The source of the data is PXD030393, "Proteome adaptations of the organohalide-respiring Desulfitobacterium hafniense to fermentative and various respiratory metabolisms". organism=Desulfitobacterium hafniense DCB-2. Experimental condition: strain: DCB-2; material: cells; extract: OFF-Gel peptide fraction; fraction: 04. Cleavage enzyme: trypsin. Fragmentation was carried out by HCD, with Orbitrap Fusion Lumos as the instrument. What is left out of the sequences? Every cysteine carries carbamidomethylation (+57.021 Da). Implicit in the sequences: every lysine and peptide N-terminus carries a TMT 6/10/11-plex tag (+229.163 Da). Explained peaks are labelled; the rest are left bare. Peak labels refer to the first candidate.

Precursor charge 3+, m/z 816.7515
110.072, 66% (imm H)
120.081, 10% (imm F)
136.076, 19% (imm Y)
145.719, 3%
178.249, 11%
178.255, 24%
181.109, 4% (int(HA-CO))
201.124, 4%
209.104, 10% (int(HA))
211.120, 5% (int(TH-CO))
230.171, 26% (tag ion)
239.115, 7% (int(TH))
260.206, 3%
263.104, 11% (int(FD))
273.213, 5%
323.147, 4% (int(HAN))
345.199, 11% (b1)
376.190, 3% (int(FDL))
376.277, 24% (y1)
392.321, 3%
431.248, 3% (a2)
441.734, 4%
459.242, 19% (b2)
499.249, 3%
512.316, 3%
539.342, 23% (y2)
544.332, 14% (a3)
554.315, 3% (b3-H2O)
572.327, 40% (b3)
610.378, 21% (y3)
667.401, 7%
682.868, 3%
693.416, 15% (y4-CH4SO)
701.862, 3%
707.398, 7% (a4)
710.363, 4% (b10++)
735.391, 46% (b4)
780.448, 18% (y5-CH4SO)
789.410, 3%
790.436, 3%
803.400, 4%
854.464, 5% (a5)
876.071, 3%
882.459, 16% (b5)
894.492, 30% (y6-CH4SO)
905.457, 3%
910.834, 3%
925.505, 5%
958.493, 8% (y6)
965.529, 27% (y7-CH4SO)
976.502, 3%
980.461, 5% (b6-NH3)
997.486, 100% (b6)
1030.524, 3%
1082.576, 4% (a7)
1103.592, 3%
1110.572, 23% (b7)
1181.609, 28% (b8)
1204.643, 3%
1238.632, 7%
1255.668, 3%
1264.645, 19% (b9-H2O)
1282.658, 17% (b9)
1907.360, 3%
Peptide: DNLYFDLATHANSM[Oxidation]AYK (99%)
Molecular formula: C104[13C]8H168N24[15N]2O33S | Precursor error: +5.3 ppm | Bonds covered: 14 of 16 | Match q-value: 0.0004 | Protein match: Threonine aldolase (Dhaf_1081, B8FZR7) | Measured neutral mass: 2447.233 Da | Residues the ladder does not order: N12-M14